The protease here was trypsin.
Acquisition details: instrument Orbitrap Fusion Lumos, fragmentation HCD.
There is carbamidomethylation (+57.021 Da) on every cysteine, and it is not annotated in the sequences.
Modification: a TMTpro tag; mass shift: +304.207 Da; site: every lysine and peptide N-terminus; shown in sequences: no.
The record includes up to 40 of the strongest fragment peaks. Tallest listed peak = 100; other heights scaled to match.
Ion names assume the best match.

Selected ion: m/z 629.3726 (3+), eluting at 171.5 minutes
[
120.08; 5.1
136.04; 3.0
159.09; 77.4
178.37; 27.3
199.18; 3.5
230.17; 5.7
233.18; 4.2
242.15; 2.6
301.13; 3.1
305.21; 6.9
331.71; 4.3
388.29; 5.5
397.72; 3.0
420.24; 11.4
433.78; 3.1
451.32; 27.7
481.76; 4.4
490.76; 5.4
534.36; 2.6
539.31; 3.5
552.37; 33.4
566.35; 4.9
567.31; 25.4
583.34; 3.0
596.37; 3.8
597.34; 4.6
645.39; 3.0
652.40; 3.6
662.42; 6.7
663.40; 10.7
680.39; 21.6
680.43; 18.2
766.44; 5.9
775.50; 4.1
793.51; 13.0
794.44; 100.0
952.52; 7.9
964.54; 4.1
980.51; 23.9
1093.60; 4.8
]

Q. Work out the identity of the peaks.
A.
m/z 451.32: y1
m/z 552.37: y2
m/z 680.43: y3
m/z 793.51: y4
m/z 420.24: b1
m/z 567.31: b2
m/z 680.39: b3
m/z 794.44: b4
m/z 980.51: b5
m/z 1093.60: b6
m/z 534.36: y2-H2O
m/z 662.42: y3-H2O
m/z 663.40: y3-NH3
m/z 331.71: y3-H2O++
m/z 775.50: y4-H2O
m/z 539.31: a2
m/z 652.40: a3
m/z 766.44: a4
m/z 952.52: a5
m/z 242.15: internal-IQ
m/z 301.13: internal-NW
m/z 120.08: imm. F
m/z 159.09: imm. W
m/z 305.21: intact tag

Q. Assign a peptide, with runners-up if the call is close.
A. DFINWLIQTK (confidence 99%)